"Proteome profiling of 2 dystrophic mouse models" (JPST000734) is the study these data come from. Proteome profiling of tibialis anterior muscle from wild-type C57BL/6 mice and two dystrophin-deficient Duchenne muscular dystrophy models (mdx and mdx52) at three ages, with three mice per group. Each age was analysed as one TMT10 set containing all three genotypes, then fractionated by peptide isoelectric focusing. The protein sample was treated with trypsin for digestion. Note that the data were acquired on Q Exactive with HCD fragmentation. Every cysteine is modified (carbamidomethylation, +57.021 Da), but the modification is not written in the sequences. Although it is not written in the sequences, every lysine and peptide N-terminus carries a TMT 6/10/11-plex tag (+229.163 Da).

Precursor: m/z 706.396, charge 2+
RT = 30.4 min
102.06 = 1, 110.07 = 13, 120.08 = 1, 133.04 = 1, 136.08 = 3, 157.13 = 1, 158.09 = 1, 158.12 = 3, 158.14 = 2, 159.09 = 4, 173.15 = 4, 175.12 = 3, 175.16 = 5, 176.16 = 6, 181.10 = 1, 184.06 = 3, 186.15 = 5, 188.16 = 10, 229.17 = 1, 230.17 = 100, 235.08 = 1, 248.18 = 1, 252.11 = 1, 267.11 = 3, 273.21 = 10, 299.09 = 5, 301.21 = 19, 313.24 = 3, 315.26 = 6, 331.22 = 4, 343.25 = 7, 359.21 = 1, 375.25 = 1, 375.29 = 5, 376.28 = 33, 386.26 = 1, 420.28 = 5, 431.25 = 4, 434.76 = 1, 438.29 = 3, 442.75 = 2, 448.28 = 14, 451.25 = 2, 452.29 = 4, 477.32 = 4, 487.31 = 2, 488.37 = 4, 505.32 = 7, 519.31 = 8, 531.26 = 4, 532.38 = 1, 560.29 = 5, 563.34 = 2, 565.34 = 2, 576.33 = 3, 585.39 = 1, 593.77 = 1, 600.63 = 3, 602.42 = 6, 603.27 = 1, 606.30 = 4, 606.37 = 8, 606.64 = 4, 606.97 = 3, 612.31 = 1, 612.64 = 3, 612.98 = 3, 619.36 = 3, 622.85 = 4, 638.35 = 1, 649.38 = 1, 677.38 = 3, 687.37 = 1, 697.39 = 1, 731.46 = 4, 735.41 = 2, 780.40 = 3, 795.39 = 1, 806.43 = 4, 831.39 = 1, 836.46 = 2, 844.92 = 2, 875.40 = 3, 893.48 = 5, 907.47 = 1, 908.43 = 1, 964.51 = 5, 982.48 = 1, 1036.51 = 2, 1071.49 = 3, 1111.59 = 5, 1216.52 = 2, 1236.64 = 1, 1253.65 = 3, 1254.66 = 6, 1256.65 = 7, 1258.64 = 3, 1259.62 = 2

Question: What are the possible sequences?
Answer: AFAGTETEK (99%)

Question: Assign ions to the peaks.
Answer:
| m/z | ion |
|---|---|
| 230.17 | cleaved tag |
| 376.28 | y1 |
| 301.21 | b1 |
| 448.28 | b2 |
| 273.21 | a1 |
| 606.37 | y3 |
| 519.31 | b3 |
| 505.32 | y2 |
| 964.51 | y7 |
| 1111.59 | y8 |
| 893.48 | y6 |
| 420.28 | a2 |
| 806.43 | b6 |
| 576.33 | b4 |
| 677.38 | b5 |
| 1036.51 | b8 |
| 735.41 | y4 |
| 836.46 | y5 |
| 487.31 | y2-H2O |
| 697.39 | p-H2O²⁺ |
| 907.47 | b7 |
| 102.06 | immonium E |
| 649.38 | a5 |
| 120.08 | immonium F |

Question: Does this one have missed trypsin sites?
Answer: Missed sites: 0.

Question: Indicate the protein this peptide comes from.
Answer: CDK5 regulatory subunit-associated protein 2 (Cdk5rap2, Q8K389), residues 180 to 188.

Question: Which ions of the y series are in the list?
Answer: y1, y2, y3, y4, y5, y6, y7 and y8.